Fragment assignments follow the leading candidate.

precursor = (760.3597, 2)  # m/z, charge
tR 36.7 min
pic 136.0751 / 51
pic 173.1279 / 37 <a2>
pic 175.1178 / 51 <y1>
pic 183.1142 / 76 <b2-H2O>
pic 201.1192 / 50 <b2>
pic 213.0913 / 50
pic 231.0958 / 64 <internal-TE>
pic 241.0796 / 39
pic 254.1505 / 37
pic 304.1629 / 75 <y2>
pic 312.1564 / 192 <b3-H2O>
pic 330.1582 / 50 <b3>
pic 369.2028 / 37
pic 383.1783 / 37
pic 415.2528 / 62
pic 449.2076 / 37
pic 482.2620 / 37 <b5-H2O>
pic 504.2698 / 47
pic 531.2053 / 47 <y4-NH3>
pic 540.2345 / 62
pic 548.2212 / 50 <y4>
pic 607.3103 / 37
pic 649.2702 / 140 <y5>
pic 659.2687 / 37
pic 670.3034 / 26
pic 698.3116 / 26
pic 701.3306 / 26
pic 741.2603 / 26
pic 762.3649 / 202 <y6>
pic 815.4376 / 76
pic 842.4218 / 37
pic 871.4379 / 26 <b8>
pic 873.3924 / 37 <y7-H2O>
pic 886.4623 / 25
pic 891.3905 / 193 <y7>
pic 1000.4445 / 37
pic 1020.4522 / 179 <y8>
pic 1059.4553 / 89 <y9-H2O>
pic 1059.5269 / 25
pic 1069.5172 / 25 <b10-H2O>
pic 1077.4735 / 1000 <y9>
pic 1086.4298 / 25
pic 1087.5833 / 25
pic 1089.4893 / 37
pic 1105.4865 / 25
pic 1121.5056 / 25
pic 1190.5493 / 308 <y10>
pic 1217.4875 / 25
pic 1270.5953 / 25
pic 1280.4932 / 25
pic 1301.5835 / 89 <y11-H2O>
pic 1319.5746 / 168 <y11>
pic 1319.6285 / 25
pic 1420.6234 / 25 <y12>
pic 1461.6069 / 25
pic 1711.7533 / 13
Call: VTELGEELTDEER
Reliability: 99%
Other contenders: -
Theoretical neutral mass: 1518.7049 Da
Explained intensity: 74%
Bond coverage: 11 of 12
Measured neutral mass: 1518.705 Da

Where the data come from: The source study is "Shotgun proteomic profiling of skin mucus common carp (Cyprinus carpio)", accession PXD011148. Source species: Cyprinus carpio. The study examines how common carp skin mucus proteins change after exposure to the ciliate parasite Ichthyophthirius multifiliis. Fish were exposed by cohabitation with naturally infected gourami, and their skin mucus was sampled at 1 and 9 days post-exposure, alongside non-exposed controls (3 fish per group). Sample conditions: material: skin mucus; treatment: Ichthyophthirius multifiliis exposure by cohabitation; time: 1 day post-exposure; group: exposed 1 day. Digestion was done with trypsin. Mass spectrometer used: TripleTOF 5600.